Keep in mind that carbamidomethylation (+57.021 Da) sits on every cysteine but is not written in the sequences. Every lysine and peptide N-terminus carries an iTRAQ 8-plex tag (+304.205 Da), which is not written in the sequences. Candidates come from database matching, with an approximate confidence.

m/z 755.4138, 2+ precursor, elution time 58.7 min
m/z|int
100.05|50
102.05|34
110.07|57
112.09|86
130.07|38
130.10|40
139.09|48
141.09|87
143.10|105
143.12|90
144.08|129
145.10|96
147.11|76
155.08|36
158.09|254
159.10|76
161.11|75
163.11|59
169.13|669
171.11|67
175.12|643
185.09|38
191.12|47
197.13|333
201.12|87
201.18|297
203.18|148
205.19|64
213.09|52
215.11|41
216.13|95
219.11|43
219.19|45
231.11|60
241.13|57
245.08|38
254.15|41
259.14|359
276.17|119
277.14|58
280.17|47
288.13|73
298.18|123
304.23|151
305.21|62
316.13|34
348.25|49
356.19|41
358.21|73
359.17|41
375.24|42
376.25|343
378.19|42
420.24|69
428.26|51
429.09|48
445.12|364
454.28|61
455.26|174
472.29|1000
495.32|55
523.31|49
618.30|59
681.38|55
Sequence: AFTGIEDPVTR
Match confidence: very strong
Modifications: only the fixed ones | Chemical formula: C60[13C]7H108N17[15N]O21 | Explained intensity: 63% | Measured neutral mass: 1508.813 Da | Order not shown by the fragments: T3-G4, I5-D7
Annotation: [(175.12, "y1"), (276.17, "y2"), (375.24, "y3"), (472.29, "y4"), (376.25, "b1"), (523.31, "b2"), (681.38, "b4"), (158.09, "y1-17"), (259.14, "y2-17"), (358.21, "y3-17"), (454.28, "y4-18"), (455.26, "y4-17"), (348.25, "a1"), (495.32, "a2"), (143.12, "GI-28 internal"), (169.13, "PV-28 internal"), (171.11, "GI internal"), (185.09, "DP-28 internal"), (197.13, "PV internal"), (201.12, "VT internal"), (213.09, "DP internal"), (245.08, "ED internal"), (280.17, "PVT-18 internal"), (298.18, "PVT internal"), (102.05, "immonium E"), (112.09, "immonium R-17"), (305.21, "whole tag")]

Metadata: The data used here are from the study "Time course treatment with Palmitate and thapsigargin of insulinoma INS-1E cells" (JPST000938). This one is from Rattus rattus. The protease here was trypsin. MS instrument: LTQ Orbitrap Velos | fragmentation: HCD.